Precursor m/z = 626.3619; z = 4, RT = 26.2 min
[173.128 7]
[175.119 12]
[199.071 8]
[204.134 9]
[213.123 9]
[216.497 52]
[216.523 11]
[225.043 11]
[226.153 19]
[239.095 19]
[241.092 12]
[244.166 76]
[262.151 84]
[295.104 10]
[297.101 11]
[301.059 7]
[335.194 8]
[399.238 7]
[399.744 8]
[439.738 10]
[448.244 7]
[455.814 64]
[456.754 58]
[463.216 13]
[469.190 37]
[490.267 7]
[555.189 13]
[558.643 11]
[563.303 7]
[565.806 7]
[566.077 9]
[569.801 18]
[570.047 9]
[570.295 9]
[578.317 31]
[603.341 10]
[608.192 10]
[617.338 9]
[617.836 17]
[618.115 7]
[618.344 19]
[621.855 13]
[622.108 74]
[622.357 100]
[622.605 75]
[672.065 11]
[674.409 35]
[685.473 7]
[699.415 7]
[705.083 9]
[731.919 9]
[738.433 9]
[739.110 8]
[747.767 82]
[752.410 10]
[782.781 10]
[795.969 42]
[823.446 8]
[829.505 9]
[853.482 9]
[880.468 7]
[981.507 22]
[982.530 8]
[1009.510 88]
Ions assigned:
175.119 → y1+ +R
262.151 → y2+ +S
490.267 → y4+ +VE
603.341 → y5+ +L
829.505 → y7+ +LI
674.409 → y11++
731.919 → y12++ +D
795.969 → y13++ +K
853.482 → y14++ +D
399.238 → b3+ +LER
335.194 → b5++ +NR
456.754 → b7++ +KD
578.317 → b9++ +KD
558.643 → b13+++
747.767 → b18+++
699.415 → y6-NH3+
448.244 → b7-NH3++
569.801 → b9-NH3++
621.855 → p-H2O++++
622.108 → p-NH3++++
622.357 → p-NH3++++ M+1
622.605 → p-NH3++++ M+2
First choice: LERNRKDKDSKFRLILVESR
Chance of being right: 0.99
Next best: none
PTMs: none; Calculated mass: 2501.4190 Da; Intensity explained: 50%; Backbone bonds with an ion: 11 of 19; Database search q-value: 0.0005; Protein's organism: Hermetia illucens; Measured neutral mass: 2501.418 Da; Stretches of unproven order: L1-R3, N4-R5, S10-R13, V17-E18

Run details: Sample: Hermetia illucens. Sample conditions: material: whole larvae; time: fifth-instar larvae, 24 h after challenge; treatment: untreated control; extract: 8 M urea lysate, ultrafiltration filtrate (peptides). Enzyme field: none; sample not digested. How were the spectra acquired? On Q Exactive HF-X, using HCD.